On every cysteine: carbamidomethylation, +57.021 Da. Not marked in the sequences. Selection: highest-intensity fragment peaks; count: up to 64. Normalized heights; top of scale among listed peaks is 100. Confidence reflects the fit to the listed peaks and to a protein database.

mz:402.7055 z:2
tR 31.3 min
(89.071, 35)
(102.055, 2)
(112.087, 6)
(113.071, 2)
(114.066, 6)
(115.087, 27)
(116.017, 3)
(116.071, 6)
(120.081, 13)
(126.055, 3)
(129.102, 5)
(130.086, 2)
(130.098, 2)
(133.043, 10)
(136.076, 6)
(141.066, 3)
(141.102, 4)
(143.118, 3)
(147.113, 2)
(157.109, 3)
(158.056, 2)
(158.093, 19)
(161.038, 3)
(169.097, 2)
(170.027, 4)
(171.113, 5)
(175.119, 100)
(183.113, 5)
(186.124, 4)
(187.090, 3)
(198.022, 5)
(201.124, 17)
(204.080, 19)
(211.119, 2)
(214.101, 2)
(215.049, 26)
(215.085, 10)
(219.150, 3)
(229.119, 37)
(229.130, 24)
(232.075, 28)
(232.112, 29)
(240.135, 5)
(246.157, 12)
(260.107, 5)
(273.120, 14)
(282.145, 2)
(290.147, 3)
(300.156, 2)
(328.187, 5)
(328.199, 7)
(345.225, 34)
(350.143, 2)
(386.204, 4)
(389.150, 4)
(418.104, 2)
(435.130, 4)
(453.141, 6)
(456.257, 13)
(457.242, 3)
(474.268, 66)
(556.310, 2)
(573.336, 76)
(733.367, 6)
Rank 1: ACVEVAR (99%)
Modified residues: only the fixed ones
Calculated monoisotopic mass: 803.3960 Da
Error: +0.6 ppm
Cleavages seen: 6 of 6
Protein match: Putative endoribonuclease L-PSP (HMPREF0397_1224, D5RDD9)
Measured neutral mass: 803.396 Da
Explained peaks:
(89.071, 35) unassigned
(102.055, 2) immonium E
(112.087, 6) immonium R-NH3
(113.071, 2) unassigned
(114.066, 6) unassigned
(115.087, 27) unassigned
(116.017, 3) unassigned
(116.071, 6) unassigned
(120.081, 13) unassigned
(126.055, 3) unassigned
(129.102, 5) unassigned
(130.086, 2) unassigned
(130.098, 2) unassigned
(133.043, 10) immonium C(cam)
(136.076, 6) unassigned
(141.066, 3) unassigned
(141.102, 4) unassigned
(143.118, 3) VA-CO internal
(147.113, 2) unassigned
(157.109, 3) y1-H2O
(158.056, 2) unassigned
(158.093, 19) y1-NH3
(161.038, 3) unassigned
(169.097, 2) unassigned
(170.027, 4) unassigned
(171.113, 5) VA internal
(175.119, 100) y1
(183.113, 5) unassigned
(186.124, 4) unassigned
(187.090, 3) unassigned
(198.022, 5) unassigned
(201.124, 17) VE-CO internal
(204.080, 19) a2
(211.119, 2) unassigned
(214.101, 2) unassigned
(215.049, 26) unassigned
(215.085, 10) unassigned
(219.150, 3) unassigned
(229.119, 37) VE internal
(229.130, 24) y2-NH3
(232.075, 28) b2
(232.112, 29) CV-CO internal
(240.135, 5) unassigned
(246.157, 12) y2
(260.107, 5) CV internal
(273.120, 14) unassigned
(282.145, 2) EVA-H2O internal
(290.147, 3) unassigned
(300.156, 2) EVA internal
(328.187, 5) VEV internal
(328.199, 7) y3-NH3
(345.225, 34) y3
(350.143, 2) unassigned
(386.204, 4) unassigned
(389.150, 4) CVE internal
(418.104, 2) unassigned
(435.130, 4) unassigned
(453.141, 6) unassigned
(456.257, 13) y4-H2O
(457.242, 3) y4-NH3
(474.268, 66) y4
(556.310, 2) y5-NH3
(573.336, 76) y5
(733.367, 6) y6

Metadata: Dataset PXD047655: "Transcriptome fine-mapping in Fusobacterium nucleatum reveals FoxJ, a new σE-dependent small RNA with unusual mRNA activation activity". Origin (species): Fusobacterium nucleatum subsp. nucleatum ATCC 23726. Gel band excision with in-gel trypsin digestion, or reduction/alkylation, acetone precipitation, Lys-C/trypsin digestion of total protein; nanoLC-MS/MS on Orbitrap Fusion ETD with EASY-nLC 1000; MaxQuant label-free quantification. Sample details: strain: ATCC 23726; material: cells; genome: NZ_CP028109.1. Digested with trypsin. Which instrument and fragmentation? Orbitrap Fusion and HCD.